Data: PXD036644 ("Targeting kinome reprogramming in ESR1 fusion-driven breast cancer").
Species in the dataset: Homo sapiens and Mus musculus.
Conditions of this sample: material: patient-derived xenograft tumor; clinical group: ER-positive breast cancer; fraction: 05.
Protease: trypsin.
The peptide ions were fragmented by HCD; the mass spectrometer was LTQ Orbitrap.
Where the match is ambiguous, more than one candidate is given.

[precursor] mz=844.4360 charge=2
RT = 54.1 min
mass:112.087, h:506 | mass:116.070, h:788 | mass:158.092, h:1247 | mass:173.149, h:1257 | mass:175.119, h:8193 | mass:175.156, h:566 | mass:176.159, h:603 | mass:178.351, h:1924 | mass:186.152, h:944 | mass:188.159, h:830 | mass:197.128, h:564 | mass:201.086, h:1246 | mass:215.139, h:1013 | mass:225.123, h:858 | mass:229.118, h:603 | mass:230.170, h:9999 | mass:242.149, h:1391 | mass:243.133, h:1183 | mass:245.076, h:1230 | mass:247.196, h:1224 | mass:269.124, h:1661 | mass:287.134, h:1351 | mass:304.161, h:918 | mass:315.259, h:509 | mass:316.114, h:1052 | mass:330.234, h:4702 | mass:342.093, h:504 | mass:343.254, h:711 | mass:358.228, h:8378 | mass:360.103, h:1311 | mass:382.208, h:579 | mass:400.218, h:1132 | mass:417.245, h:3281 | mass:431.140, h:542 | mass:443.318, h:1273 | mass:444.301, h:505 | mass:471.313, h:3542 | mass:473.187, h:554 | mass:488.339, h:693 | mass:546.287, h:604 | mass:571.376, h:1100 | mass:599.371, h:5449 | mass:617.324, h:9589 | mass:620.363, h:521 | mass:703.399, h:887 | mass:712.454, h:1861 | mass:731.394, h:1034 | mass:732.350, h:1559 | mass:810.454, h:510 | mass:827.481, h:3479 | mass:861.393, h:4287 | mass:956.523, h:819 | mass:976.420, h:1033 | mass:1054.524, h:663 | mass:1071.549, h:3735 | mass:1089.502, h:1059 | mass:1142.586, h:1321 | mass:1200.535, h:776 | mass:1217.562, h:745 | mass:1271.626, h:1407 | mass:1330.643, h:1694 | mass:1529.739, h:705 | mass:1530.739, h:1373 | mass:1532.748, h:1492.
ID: (tmt)-QLQLDEDAELER
P(correct): 0.99
Mods: a TMT 6/10/11-plex tag on the N-terminus; Precursor error: -3.1 ppm; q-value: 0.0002; Stretches of unproven order: none
Matched peaks:
| m/z | ion |
|---|---|
| 175.12 | y1 |
| 304.16 | y2 |
| 417.25 | y3 |
| 546.29 | y4 |
| 617.32 | y5 |
| 732.35 | y6 |
| 861.39 | y7 |
| 976.42 | y8 |
| 1089.50 | y9 |
| 1217.56 | y10 |
| 1330.64 | y11 |
| 358.23 | b1 |
| 471.31 | b2 |
| 599.37 | b3 |
| 712.45 | b4 |
| 827.48 | b5 |
| 956.52 | b6 |
| 1071.55 | b7 |
| 1142.59 | b8 |
| 1271.63 | b9 |
| 158.09 | y1-NH3 |
| 287.13 | y2-NH3 |
| 400.22 | y3-NH3 |
| 1200.54 | y10-NH3 |
| 810.45 | b5-NH3 |
| 1054.52 | b7-NH3 |
| 330.23 | a1 |
| 443.32 | a2 |
| 571.38 | a3 |
| 201.09 | internal AE |
| 215.14 | internal EL-CO |
| 225.12 | internal EL-H2O |
| 229.12 | internal LD |
| 242.15 | internal LQ |
| 243.13 | internal EL |
| 245.08 | internal DE |
| 316.11 | internal EDA |
| 342.09 | internal DED-H2O |
| 360.10 | internal DED |
| 431.14 | internal DEDA |
| 473.19 | internal LDED |
| 112.09 | immonium R-NH3 |
| 230.17 | cleaved tag |